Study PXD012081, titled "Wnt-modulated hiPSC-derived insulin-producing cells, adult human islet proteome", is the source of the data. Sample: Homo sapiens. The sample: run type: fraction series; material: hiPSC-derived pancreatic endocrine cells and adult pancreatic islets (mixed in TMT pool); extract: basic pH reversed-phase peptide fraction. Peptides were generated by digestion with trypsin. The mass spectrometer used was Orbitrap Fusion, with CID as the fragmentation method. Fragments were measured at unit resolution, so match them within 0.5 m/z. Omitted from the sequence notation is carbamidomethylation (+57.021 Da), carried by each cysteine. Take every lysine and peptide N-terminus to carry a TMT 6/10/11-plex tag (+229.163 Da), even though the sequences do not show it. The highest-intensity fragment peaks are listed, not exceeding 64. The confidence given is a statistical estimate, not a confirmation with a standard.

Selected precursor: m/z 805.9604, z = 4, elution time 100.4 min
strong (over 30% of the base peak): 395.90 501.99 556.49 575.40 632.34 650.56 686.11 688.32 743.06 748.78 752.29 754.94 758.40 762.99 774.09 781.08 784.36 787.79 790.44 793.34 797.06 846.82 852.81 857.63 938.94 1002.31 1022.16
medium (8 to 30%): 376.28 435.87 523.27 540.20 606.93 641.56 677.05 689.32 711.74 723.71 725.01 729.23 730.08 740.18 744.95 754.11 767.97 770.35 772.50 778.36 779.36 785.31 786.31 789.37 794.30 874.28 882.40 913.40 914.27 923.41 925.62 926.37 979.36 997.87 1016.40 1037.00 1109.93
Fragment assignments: y(1)+ = 376.28, y(3)+ = 790.44, y(3)++ = 395.90, y(5)++ = 501.99, y(11)++ = 882.40, y(12)++ = 926.37, b(4)++ = 435.87, b(6)++ = 556.49, b(7)++ = 606.93, b(8)++ = 650.56, b(9)++ = 686.11, b(11)++ = 793.34, b(12)++ = 857.63, b(13)++ = 923.41, b(15)++ = 1037.00, y(3)-H2O+ = 772.50, y(13)+++ or b(8)-H2O++ = 641.56
ID: GKPELQTSASQQMLNFPDKGK, probability 0.99
PTMs: only the fixed ones
Monoisotopic mass: 3219.8097 Da
Bond coverage: 13 of 20
Protein: Isoform 2 of SWI/SNF complex subunit SMARCC2 (SMARCC2, Q8TAQ2-2)
Precursor neutral mass: 3219.812 Da
Residues whose order the peaks leave open: G1-E4, L5-Q6, L14-N15, P17-D18, K19-G20